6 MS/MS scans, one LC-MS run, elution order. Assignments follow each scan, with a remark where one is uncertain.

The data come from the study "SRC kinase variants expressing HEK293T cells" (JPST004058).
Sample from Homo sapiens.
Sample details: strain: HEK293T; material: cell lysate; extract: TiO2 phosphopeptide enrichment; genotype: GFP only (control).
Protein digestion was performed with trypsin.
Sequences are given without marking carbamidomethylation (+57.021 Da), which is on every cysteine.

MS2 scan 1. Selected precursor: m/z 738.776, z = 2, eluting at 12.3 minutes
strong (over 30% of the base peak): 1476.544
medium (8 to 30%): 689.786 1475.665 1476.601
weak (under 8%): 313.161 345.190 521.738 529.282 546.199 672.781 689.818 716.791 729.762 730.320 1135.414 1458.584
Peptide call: RS[Phospho]ECNMCNTPK
Posterior probability: 0.55
Precursor neutral mass: 1475.537 Da
Peak identities:
* 1135.41 = b9-H3PO4
* 689.79 = precursor-H3PO4^2+
* 729.76 = precursor-H2O^2+
* 1476.54 = precursor

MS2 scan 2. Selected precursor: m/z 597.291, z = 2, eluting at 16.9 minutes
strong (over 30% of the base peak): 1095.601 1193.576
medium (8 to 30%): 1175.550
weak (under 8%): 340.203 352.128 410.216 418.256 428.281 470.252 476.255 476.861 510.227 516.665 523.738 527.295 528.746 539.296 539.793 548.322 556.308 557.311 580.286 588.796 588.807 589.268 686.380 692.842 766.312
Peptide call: SPRS[Phospho]PLEATR
Posterior probability: 0.50
Other possibilities: S[Phospho]PRSPLEATR, probability 0.35
The site of the modification is ambiguous.
Source protein: Zinc finger protein 592 (ZNF592, Q92610); Precursor neutral mass: 1192.567 Da
Peak identities for the first candidate:
* 476.26 = y4
* 686.38 = y6
* 510.23 = b9^2+
* 410.22 = b4-H3PO4

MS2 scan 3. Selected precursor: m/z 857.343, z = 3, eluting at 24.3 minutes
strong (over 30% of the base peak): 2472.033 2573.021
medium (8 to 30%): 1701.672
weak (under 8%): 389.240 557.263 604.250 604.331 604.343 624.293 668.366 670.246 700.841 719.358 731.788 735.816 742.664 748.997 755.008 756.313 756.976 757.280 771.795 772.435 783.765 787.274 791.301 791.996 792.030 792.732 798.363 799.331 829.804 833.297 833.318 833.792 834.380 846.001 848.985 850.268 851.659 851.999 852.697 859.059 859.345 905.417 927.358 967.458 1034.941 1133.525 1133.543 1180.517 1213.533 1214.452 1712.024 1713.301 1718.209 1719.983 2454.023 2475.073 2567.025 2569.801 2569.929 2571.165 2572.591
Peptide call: S[Phospho]SESS[Phospho]PNHSLHNEVADDSQLEK
Posterior probability: 0.20
Other possibilities: SSESS[Phospho]PNHS[Phospho]LHNEVADDSQLEK, probability 0.15; S[Phospho]SESSPNHS[Phospho]LHNEVADDSQLEK, probability 0.10; SSES[Phospho]S[Phospho]PNHSLHNEVADDSQLEK, probability 0.10
The site of the modification is ambiguous.
Precursor neutral mass: 2569.007 Da
Peak identities for the first candidate:
* 389.24 = y3
* 604.33 = y5
* 719.36 = y6
* 834.38 = y7
* 905.42 = y8
* 1133.53 = y10
* 624.29 = y11^2+
* 783.77 = b13^2+
* 833.30 = b14^2+
* 670.25 = b12-H3PO4^2+
* 851.66 = precursor-NH3^3+
* 833.79 = b14^2+ iso1

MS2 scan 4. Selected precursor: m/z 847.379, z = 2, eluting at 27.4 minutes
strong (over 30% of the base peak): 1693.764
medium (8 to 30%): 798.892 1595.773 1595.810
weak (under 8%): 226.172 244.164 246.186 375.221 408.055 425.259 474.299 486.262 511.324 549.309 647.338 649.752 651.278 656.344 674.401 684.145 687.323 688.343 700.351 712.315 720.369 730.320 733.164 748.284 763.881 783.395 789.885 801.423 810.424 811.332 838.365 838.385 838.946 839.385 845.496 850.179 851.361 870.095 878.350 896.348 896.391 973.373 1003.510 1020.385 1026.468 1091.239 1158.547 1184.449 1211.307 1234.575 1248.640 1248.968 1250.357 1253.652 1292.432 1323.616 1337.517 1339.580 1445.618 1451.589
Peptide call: S[Phospho]SEGSAHNVAYPGIPK
Posterior probability: 0.90
Source protein: Histone-lysine N-methyltransferase 2A (KMT2A, Q03164); Precursor neutral mass: 1692.743 Da; Stretches of unproven order: E3-G4, S5-A10, P12-G13, P15-K16
Peak identities:
* 244.16 = y2
* 511.32 = y5
* 674.40 = y6
* 1253.65 = y12
* 720.37 = y14^2+
* 763.88 = y15^2+
* 1020.39 = b10
* 1337.52 = b13
* 647.34 = y13-NH3^2+
* 851.36 = b9-H3PO4
* 838.39 = precursor-H2O^2+
* 1693.76 = precursor

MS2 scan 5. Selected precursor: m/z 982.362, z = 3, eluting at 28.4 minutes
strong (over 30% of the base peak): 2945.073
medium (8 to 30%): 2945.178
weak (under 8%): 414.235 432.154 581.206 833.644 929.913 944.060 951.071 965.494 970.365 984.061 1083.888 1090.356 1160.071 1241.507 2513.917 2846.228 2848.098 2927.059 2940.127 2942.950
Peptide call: EGM[Oxidation]NPSY[Phospho]DEYADSDEDQHDAYLER
Posterior probability: 0.15
Other possibilities: EGM[Oxidation]NPSYDEY[Phospho]ADSDEDQHDAYLER, probability 0.15; EGMNPSYDEYADS[Phospho]DEDQH[Oxidation]DAYLER, probability 0.10; EGM[Oxidation]NPSYDEYADS[Phospho]DEDQHDAYLER, probability 0.05
The site of the modification is ambiguous.
Precursor neutral mass: 2944.064 Da
Peak identities for the first candidate:
* 1090.36 = b18^2+
* 2945.07 = precursor

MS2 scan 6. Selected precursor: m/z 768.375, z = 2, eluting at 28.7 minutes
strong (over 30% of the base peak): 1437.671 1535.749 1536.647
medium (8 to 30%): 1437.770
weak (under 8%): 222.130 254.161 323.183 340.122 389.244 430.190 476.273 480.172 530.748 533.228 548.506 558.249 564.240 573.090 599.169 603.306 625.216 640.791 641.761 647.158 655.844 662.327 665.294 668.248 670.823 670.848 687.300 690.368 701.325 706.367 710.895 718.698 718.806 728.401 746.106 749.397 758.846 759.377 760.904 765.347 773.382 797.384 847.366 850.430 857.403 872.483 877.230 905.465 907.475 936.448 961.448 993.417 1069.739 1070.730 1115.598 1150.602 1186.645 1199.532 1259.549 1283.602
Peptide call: RPS[Phospho]PLSENVSELK
Posterior probability: 0.90
Source protein: Cell division cycle-associated protein 3 (CDCA3, Q99618); Precursor neutral mass: 1534.735 Da; Stretches of unproven order: R1-P2, P4-L5, S6-E7, N8-V9, E11-K13
Peak identities:
* 389.24 = y3
* 476.27 = y4
* 905.47 = y8
* 1115.60 = y10
* 254.16 = b2
* 847.37 = b7
* 530.75 = b9^2+
* 323.18 = b3-H3PO4
* 749.40 = b7-H3PO4
* 1259.55 = b11-NH3
* 759.38 = precursor-H2O^2+
* 1535.75 = precursor